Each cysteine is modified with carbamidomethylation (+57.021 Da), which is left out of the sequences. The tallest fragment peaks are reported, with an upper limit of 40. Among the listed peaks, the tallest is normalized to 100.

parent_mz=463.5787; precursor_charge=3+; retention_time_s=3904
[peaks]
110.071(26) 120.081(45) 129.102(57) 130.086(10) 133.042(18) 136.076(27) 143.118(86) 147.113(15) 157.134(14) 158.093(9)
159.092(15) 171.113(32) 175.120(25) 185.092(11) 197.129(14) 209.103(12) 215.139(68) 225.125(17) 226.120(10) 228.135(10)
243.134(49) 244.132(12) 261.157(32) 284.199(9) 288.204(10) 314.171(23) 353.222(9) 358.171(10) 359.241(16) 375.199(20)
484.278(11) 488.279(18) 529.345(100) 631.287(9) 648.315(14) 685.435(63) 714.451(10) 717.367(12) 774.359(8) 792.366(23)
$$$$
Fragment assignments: 143.118: a2; 129.102: y1-H2O; 171.113: b2; 261.157: y2; 792.366: y7; 314.171: internal LEA; 375.199: y3; 133.042: Imm-C(cam); 488.279: y4; 147.113: y1; 648.315: y5; 244.132: y2-NH3; 484.278: b5; 358.171: y3-NH3; 130.086: y1-NH3; 631.287: y5-NH3; 284.199: b3; 774.359: y7-H2O
Peptide call: AVLEALGSCLNNK - almost certain
PTMs: only the fixed ones
Theoretical neutral mass: 1387.7129 Da
Precursor mass error: +0.9 ppm
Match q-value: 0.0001
Protein: Serine hydroxymethyltransferase, cytosolic (SHMT1, P34896)
Location: 60-72
Measured neutral mass: 1387.714 Da

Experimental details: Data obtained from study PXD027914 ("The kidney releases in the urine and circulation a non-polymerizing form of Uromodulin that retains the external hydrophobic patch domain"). This sample is of Homo sapiens origin. Sample conditions: material: urine; method: Orbitrap Exploris 480, FAIMS 3 compensation voltages, 180 min gradient. Peptides were produced with trypsin as the protease. Fragmentation = HCD.